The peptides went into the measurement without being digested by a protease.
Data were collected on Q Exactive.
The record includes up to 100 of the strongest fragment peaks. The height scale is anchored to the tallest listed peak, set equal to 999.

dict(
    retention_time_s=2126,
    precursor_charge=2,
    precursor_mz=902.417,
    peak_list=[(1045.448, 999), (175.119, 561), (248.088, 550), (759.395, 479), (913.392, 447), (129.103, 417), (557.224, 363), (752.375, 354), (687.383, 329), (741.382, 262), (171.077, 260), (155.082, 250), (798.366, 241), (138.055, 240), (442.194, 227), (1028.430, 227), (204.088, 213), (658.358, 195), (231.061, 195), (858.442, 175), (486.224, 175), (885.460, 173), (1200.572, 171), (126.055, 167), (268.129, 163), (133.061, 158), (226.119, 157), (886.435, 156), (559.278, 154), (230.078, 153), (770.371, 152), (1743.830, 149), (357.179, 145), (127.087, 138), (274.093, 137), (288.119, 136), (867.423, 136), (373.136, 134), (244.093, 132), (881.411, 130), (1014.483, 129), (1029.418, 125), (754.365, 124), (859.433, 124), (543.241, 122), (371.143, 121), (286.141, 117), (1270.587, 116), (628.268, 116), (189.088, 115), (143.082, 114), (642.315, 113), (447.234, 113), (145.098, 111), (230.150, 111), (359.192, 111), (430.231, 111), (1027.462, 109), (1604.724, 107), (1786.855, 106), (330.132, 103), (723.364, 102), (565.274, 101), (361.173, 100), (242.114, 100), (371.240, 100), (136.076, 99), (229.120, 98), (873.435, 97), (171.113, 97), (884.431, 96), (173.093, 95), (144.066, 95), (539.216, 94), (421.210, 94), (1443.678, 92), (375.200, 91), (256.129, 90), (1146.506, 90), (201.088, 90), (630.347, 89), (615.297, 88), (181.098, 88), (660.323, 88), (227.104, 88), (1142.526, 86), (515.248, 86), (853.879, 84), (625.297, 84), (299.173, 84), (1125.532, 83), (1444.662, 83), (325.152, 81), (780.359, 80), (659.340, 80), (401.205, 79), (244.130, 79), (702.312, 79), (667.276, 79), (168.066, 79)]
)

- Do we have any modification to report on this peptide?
  No modifications to list.

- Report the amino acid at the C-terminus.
  N (asparagine).

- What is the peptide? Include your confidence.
  TKEAEVTPGTGEDAGLDN
Certainty: very strong

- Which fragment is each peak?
  y1+ (133.061), y2-H2O+ (230.078), b2+ (230.150), y2-NH3+ (231.061), internal DAG (244.093), y2+ (248.088), internal TPG (256.129), internal GLD (286.141), internal TGE (288.119), internal EAE (330.132), internal TPGT (357.179), b3+ (359.192), y3+ (361.173), internal GEDA (373.136), internal AEVT (401.205), b4+ (430.231), internal PGTGE (442.194), internal PGTGED (557.224), b5+ (559.278), b7-H2O+ (741.382), b7+ (759.395), b16-NH3++ (770.371), y11-NH3+ (1028.430), y11+ (1045.448), y12+ (1146.506), b12+ (1200.572), b15+ (1443.678)

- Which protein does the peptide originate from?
  Dentin sialophosphoprotein (DSPP, Q9NZW4), residues 224 to 241.

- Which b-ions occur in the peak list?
  b2, b3, b4, b5, b7, b12 and b15.

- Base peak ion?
  That peak, m/z 1045.448, is y11+: the last 11 residues (PGTGEDAGLDN), charge 1+.

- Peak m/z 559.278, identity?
  The signal at m/z 559.278 corresponds to b5+, namely the first 5 residues (TKEAE), charge 1+.